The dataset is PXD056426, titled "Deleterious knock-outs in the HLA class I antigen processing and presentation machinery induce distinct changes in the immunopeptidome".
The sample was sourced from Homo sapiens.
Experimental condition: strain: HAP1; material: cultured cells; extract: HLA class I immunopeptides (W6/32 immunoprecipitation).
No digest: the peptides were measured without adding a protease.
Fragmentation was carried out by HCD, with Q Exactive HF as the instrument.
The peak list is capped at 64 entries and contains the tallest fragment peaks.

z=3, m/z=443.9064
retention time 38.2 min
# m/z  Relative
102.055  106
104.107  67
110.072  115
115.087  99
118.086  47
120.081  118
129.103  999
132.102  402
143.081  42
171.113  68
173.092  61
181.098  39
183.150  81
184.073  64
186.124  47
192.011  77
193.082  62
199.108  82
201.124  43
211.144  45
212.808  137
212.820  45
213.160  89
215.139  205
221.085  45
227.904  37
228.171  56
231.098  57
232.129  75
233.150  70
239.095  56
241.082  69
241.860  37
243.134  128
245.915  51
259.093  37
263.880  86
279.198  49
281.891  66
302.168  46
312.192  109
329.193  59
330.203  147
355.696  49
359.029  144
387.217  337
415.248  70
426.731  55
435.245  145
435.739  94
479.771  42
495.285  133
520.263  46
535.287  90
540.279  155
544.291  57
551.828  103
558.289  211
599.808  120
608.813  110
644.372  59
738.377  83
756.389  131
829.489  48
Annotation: 102.055 imm. E | 132.102 y1 | 213.160 y2-H2O | 215.139 a2 | 243.134 b2 | 415.248 y7 2+ | 479.771 y8 2+ | 535.287 y9-H2O 2+ | 544.291 y9 2+ | 599.808 b10 2+ | 608.813 y10 2+ | 644.372 y5 | 829.489 y7
Candidate: LEEEGKQREVL
Confidence: very strong
Molecular formula: C56H96N16O21
Monoisotopic mass: 1328.6936 Da
Explained intensity: 23%
Order taken from the database: G5-K6, Q7-V10